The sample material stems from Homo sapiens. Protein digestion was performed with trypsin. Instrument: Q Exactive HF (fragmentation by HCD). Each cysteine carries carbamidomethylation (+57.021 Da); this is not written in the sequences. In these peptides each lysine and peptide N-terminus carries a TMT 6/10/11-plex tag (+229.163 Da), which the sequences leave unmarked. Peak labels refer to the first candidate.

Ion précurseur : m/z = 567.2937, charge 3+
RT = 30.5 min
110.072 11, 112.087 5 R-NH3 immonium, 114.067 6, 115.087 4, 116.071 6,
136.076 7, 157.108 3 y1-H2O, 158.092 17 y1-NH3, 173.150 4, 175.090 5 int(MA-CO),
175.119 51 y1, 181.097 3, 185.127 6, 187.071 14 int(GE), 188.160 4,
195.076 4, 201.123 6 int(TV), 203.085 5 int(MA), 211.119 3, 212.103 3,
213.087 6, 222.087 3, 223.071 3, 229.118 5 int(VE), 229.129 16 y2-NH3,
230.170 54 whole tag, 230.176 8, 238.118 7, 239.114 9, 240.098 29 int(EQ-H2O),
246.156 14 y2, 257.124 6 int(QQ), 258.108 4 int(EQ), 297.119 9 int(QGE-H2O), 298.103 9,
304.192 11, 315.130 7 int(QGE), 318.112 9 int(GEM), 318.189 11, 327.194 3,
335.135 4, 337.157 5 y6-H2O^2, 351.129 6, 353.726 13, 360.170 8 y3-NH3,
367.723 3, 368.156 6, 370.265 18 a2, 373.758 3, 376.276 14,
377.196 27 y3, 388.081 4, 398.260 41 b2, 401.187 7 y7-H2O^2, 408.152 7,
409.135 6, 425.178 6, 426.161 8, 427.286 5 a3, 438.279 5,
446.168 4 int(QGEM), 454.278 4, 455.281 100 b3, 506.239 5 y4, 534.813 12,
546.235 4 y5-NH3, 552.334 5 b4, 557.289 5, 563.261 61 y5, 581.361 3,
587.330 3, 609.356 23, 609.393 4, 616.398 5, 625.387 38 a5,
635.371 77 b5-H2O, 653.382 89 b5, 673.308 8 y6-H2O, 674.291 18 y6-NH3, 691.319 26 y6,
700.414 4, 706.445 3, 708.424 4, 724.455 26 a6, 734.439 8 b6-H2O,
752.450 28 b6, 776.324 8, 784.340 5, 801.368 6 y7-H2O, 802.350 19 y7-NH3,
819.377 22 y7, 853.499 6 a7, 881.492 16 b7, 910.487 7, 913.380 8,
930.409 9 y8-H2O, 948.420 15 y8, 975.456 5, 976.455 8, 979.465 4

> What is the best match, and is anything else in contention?
* PAGPTVEQQGEMAR, probability 0.99

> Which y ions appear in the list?
y1, y2, y3, y4, y5, y6, y7 and y8.

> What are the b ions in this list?
b2, b3, b4, b5, b6 and b7.